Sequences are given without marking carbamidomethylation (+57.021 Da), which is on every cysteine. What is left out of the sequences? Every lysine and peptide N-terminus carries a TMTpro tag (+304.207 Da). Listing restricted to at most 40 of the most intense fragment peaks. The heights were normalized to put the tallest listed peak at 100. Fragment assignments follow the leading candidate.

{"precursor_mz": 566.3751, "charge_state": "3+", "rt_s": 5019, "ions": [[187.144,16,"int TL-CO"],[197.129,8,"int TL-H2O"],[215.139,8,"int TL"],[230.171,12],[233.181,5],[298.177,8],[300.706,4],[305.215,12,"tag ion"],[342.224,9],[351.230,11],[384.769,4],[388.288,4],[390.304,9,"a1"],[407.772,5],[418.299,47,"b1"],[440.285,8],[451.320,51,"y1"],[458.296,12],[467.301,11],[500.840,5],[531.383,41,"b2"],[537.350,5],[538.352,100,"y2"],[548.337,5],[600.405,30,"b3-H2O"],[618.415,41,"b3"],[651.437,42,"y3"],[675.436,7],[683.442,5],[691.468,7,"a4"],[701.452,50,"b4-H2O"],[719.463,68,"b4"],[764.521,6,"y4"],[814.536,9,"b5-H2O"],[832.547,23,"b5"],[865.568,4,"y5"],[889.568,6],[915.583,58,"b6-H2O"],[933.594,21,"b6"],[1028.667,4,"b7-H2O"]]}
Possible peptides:
  LLSTLTLLSK - 99%
Modifications: only the fixed ones; Molecular formula: C66[13C]14H143N13[15N]4O21; Monoisotopic mass: 1696.0996 Da; Precursor mass error: +2.3 ppm; Protein match: Glucosamine 6-phosphate N-acetyltransferase (Gnpnat1, Q9JK38); Measured neutral mass: 1696.103 Da; Specificity: one end was not made by the enzyme

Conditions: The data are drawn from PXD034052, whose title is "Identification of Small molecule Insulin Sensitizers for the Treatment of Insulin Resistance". The sample was prepared from Mus musculus. Conditions of this sample: multiplex: pooled TMTpro-16plex channels of mixed experimental conditions. The enzyme used for digestion was trypsin. Fragment spectra were generated by HCD and measured on Orbitrap Eclipse.